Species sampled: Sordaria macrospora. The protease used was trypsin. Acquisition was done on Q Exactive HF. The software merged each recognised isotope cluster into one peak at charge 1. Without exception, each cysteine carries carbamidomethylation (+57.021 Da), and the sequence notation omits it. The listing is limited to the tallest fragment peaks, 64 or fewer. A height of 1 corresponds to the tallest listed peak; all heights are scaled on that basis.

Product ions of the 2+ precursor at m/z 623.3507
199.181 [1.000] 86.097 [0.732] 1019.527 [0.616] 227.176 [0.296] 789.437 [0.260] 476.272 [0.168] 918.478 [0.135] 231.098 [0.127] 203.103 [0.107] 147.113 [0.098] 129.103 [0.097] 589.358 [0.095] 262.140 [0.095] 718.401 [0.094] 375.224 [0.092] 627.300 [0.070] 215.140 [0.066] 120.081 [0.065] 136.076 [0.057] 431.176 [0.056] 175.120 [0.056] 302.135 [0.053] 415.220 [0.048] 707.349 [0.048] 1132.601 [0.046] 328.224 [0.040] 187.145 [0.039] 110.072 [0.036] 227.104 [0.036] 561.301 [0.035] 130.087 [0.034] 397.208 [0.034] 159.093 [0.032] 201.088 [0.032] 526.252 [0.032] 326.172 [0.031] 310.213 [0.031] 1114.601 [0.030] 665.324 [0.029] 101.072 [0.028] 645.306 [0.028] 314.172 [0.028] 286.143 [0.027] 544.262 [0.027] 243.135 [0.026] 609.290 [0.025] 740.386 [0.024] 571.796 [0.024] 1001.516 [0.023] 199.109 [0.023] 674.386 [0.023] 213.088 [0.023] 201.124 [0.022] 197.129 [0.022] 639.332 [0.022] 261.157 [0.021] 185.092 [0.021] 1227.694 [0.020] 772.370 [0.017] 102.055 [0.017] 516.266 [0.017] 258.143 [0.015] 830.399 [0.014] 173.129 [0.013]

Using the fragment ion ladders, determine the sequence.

With a charge of 2+, the precursor at m/z 623.3507 amounts to 1244.687 Da as a neutral molecule.

y series | from C-terminus | start H2O + H+ (19.018):
y1 147.113: +128.095 = K
y2 262.140: +115.027 = D
y3 375.224: +113.084 = L/I
y4 476.272: +101.048 = T
y5 589.358: +113.086 = L/I
y6 718.401: +129.043 = E
y7 789.437: +71.036 = A
y8 918.478: +129.041 = E
y9 1019.527: +101.049 = T
y10 1132.601: +113.074 = L/I
The last y ion falls 113.09 short of MH+, which corresponds to L/I

b ions: N-terminus first, starting mass one proton (1.007):
b2 227.176: +226.169 = a mass that would fit L/I + L/I
b3 328.224: +101.048 = T

The match is LITEAELTLDK (calculated mass 1244.686 Da). Telling L from I takes more than these masses.

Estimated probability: 99%
Fragment annotation:
147.11	y1
262.14	y2
375.22	y3
476.27	y4
589.36	y5
718.40	y6
789.44	y7
918.48	y8
1019.53	y9
1132.60	y10
227.18	b2
328.22	b3
129.10	y1-H2O
130.09	y1-NH3
1001.52	y9-H2O
1114.60	y10-H2O
310.21	b3-H2O
639.33	b6-H2O
199.18	a2
187.15	int(IT-CO)
197.13	int(IT-H2O)
201.09	int(EA)
203.10	int(TE-CO)
213.09	int(TE-H2O)
215.14	int(IT)
231.10	int(TE)
243.14	int(EL)
302.14	int(TEA)
314.17	int(AEL)
415.22	int(ITEA)
431.18	int(TEAE)
86.10	imm(L/I)
102.06	imm(E)